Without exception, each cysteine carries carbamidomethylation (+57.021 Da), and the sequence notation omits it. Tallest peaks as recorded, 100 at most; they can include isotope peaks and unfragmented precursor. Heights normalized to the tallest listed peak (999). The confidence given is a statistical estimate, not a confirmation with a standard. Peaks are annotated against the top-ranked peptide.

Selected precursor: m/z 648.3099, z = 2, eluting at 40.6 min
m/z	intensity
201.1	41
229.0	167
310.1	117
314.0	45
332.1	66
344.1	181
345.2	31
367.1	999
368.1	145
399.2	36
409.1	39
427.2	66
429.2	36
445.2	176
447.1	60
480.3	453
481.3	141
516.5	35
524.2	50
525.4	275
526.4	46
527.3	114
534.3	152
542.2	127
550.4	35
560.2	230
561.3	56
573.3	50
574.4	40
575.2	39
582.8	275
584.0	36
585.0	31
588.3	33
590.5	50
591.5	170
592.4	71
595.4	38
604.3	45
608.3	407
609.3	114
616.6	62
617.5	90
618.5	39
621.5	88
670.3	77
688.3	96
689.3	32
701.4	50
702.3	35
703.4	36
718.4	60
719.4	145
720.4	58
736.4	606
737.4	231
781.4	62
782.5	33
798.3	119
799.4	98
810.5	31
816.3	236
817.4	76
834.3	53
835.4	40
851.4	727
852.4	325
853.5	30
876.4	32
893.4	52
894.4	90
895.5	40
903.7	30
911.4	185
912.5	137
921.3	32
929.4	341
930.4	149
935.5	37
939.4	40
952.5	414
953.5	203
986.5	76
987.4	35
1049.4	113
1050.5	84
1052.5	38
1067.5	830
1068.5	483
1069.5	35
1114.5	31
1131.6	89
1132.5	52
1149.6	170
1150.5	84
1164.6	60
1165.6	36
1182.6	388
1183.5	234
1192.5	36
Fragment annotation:
y2 310.1
y3 367.1
y4 480.3
y5 608.3
y6 736.4
y7 851.4
y8 952.5
y9 1067.5
y9(2+) 534.3
y10 1182.6
b2 229.0
b3 344.1
b4 445.2
b5 560.2
b6 688.3
b7 816.3
b8 929.4
b9 986.5
b10 1149.6
y6-H2O 718.4
y6-NH3 719.4
y7-NH3 834.3
y9-H2O 1049.4
y9-H2O(2+) 525.4
b4-H2O 427.2
b5-H2O 542.2
b6-H2O 670.3
b7-H2O 798.3
b8-H2O 911.4
b10-H2O 1131.6
a2 201.1
y3 iso1 368.1
y4 iso1 481.3
b5 iso1 561.3
y5 iso1 609.3
b6 iso1 689.3
y6-NH3 iso1 720.4
y6 iso1 737.4
b7 iso1 817.4
y7 iso1 852.4
b8-H2O iso1 912.5
b8 iso1 930.4
y8 iso1 953.5
b9 iso1 987.4
y9-H2O iso1 1050.5
y9 iso1 1068.5
b10 iso1 1150.5
y10 iso1 1183.5
Top hit: IDDTDQQIGYK
Est. probability: 0.99
Share of listed intensity explained: 79%
Backbone bonds with an ion: 10 of 10
Source protein: Proline--tRNA ligase (proS, Q600Q7)
Position in protein: 323-333
Organism: Mesomycoplasma hyopneumoniae
Observed mass: 1294.605 Da
Stretches of unproven order: none

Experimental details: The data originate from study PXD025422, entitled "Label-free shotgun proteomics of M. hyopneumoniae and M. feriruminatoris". The study covers Mesomycoplasma hyopneumoniae 232 and Mycoplasma feriruminatoris. Recorded for this sample: strain: 232; material: cells; medium: Hayflick medium without glucose with 0.5% sodium pyruvate; time: 48 h growth. Peptides were produced with trypsin as the protease. Fragment spectra were generated by CID and measured on LTQ Orbitrap Velos. Expect fragment mass errors of up to 0.5 m/z.